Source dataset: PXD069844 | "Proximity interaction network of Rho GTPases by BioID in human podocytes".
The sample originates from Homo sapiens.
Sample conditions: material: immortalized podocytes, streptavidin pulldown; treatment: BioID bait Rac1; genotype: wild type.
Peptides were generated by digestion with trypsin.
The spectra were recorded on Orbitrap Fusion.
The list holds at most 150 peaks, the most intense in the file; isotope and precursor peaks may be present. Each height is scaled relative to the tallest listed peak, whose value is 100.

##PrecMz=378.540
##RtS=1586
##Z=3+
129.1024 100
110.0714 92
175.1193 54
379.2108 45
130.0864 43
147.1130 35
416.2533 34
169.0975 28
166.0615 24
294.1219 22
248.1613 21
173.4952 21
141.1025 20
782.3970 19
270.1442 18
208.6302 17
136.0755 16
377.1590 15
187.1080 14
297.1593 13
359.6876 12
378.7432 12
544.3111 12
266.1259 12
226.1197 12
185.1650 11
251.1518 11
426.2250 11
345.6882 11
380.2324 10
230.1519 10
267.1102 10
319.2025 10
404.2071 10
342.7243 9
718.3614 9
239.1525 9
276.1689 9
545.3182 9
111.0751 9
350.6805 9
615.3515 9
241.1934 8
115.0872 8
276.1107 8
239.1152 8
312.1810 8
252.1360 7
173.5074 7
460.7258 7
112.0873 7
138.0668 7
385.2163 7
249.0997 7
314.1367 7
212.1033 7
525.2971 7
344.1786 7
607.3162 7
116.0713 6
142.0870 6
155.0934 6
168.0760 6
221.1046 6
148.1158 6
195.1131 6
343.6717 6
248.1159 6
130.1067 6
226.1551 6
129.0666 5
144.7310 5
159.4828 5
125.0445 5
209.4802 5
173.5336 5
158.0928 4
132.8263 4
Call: [Formyl]-HQKPAGAPATK - 85%
Modified residues: formylation on the N-terminus
Chemical formula: C49H80N16O15
Theoretical neutral mass: 1132.5989 Da
Share of listed intensity explained: 58%
Cleavages seen: 8 of 10
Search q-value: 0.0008
Source protein: Signal recognition particle subunit SRP72 (SRP72, O76094)
Protein positions: 646-656
Species: Homo sapiens
Residues the ladder does not order: K3-P4, G6-A7
Ion assignments: H immonium at 110.0714, H immonium M+1 at 111.0751, y2-NH3 2+ at 116.0713, int. AG at 129.0666, y1-H2O at 129.1024, y1-NH3 at 130.0864, y1-H2O M+1 at 130.1067, a1 at 138.0668, int. PA-CO at 141.1025, y1 at 147.1130, y1 M+1 at 148.1158, b1 at 166.0615, int. PA at 169.0975, y4 2+ at 208.6302, int. PAG at 226.1197, int. KP at 226.1551, y2-H2O at 230.1519, y2 at 248.1613, int. PAT-H2O at 252.1360, a2 at 266.1259, int. PAT at 270.1442, b2-H2O at 276.1107, b2 at 294.1219, int. PAGA at 297.1593, y3 at 319.2025, b7-H2O 2+ at 350.6805, b7 2+ at 359.6876, b3-H2O at 404.2071, y4 at 416.2533, y6 at 544.3111, y6 M+1 at 545.3182, y7 at 615.3515, b7 at 718.3614